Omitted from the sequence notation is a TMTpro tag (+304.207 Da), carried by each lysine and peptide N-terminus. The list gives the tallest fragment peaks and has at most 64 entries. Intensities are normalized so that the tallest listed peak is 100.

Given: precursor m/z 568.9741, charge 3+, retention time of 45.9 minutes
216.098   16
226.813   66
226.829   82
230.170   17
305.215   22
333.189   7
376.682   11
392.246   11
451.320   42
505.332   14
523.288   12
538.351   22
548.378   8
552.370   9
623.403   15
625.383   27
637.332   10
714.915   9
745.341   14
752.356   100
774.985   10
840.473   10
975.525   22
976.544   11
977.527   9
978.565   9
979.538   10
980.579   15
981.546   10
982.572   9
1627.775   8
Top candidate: SMNDISQSSK, confident, 99%
Modified residues: only the fixed ones
Chemical formula: C58[13C]14H123N15[15N]4O25S
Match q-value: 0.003
Source protein: Putative methyl accepting chemotaxis protein (Bd1873, Q6MLY0)
Measured neutral mass: 1703.900 Da
Annotation: y1 = 451.320, y2 = 538.351, y3 = 625.383, y5 = 840.473, b1 = 392.246, b2 = 523.288, b3 = 637.332, b4 = 752.356, tag ion = 305.215

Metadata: Protease for the digest: trypsin. The mass spectrometer used for acquisition was Orbitrap Fusion Lumos.